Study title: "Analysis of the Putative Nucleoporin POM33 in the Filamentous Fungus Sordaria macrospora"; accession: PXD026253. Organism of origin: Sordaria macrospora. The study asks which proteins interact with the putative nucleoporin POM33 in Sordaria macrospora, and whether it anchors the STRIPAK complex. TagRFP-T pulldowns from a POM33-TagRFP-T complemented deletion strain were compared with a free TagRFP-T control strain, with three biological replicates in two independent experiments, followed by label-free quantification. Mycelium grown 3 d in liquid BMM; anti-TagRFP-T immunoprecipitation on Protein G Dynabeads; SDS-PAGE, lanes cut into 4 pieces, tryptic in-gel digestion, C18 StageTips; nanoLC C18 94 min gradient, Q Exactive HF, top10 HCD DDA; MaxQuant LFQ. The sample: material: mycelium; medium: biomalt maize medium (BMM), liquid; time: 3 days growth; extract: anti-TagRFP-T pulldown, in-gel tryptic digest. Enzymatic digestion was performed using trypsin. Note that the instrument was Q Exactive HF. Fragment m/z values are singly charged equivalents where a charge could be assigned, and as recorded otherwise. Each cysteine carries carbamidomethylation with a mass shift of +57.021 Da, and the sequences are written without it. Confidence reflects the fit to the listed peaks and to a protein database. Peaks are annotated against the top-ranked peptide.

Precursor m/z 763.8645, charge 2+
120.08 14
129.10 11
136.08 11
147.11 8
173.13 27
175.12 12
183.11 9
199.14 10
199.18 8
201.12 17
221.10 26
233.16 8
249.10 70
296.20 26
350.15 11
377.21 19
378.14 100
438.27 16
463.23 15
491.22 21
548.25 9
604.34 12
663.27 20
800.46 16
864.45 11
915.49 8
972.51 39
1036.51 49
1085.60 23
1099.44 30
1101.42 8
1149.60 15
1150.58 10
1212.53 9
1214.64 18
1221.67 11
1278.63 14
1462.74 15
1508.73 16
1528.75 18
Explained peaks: 175.12 = y1, 377.21 = y3, 604.34 = y5, 864.45 = y7, 1036.51 = y9, 1149.60 = y10, 1278.63 = y11, 249.10 = b2, 378.14 = b3, 491.22 = b4, 548.25 = b5, 663.27 = b6, 800.46 = y7-CH4SO, 915.49 = y8-CH4SO, 972.51 = y9-CH4SO, 1085.60 = y10-CH4SO, 1214.64 = y11-CH4SO, 221.10 = a2, 350.15 = a3, 463.23 = a4
Call: [-17.0265]-QHELGDLM[+15.9949]NITTR
Assignment confidence: 99%
Could also be: none
Modifications: cyclisation to pyroglutamate on the N-terminus and oxidation on M8 | Formula: C63H103N19O23S | Monoisotopic mass: 1525.7195 Da | From protein: Cytochrome P450 (SMACR_03578, A0A8S9A629) | Position in protein: 661-673 | Neutral mass: 1525.714 Da | Residues the ladder does not order: Q1-H2, L7-M8, N9-I10